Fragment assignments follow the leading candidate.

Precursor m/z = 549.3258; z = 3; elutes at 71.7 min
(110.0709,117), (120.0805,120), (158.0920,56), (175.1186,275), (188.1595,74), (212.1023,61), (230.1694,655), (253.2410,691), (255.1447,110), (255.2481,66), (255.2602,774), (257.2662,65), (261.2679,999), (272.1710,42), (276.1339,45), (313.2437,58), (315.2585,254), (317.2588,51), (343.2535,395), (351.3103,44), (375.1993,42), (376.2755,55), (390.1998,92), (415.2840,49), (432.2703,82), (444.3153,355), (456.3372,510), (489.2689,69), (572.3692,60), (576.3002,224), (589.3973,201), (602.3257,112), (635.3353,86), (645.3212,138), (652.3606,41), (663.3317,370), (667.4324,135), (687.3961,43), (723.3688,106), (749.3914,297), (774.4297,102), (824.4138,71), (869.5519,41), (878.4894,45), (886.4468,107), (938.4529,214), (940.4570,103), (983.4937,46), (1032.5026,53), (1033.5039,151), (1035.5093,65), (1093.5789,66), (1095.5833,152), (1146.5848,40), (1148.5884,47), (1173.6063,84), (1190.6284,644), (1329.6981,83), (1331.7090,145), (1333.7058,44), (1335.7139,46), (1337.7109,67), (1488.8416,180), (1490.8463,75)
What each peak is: y1 +R = 175.1186, y3 +GK(+229.16) = 589.3973, y6 +SSD = 878.4894, y8 +NT = 1093.5789, y9 +P = 1190.6284, y10 2+ +L = 652.3606, b1 +(+229.16)-I = 343.2535, b2 +L = 456.3372, b4 +PN = 667.4324, y1-NH3 = 158.0920, y3-NH3 = 572.3692, y4-NH3 = 687.3961, y5-NH3 = 774.4297, y9-NH3 = 1173.6063, a1 = 315.2585, intact tag = 230.1694
Call: (+229.16)-ILPNTSSDGK(+229.16)R [secure, 99%]
Chemical formula: C65[13C]8H126N18[15N]2O22 | Theoretical neutral mass: 1644.9565 Da | Precursor mass error: -0.5 ppm | Explained intensity: 33% | Cleavages seen: 7 of 10 | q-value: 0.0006 | Protein match: Nesprin-1 (MGAL_10B088968, A0A8B6F2T3) | Location: 3073-3083 | Organism: Mytilus galloprovincialis | Neutral mass: 1644.956 Da

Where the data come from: Species of origin: Mytilus galloprovincialis. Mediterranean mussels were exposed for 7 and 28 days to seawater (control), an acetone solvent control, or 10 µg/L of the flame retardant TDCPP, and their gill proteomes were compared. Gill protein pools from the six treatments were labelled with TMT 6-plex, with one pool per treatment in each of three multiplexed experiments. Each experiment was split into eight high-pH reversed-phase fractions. Proteolysis: trypsin. The mass spectrometer was LTQ Orbitrap Elite.